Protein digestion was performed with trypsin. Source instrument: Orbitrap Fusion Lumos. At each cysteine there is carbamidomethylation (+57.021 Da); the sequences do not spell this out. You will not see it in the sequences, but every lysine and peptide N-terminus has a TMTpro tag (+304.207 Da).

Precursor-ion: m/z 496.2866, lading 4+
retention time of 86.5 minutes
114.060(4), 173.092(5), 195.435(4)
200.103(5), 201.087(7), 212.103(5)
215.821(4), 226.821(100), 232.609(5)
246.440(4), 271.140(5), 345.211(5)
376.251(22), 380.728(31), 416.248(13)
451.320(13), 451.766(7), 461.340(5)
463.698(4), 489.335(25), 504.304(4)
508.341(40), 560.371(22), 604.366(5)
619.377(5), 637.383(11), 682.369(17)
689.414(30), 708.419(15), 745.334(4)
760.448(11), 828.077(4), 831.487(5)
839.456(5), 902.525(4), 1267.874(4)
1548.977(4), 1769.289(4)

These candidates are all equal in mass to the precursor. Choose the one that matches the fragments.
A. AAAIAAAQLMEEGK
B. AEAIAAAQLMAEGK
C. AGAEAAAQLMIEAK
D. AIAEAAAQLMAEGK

D = AIAEAAAQLMAEGK. b and y ions matched: 4 for A, 10 for B, 4 for C and 12 for D.

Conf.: firm
Fragment matches: 451.320: y1, 508.341: y2, 637.383: y3, 708.419: y4, 839.456: y5, 376.251: b1, 489.335: b2, 560.371: b3, 689.414: b4, 760.448: b5, 831.487: b6, 902.525: b7, 619.377: y3-H2O, 461.340: a2, 173.092: internal-AE-CO, 200.103: internal-AQ, 201.087: internal-AE, 271.140: internal-AAQ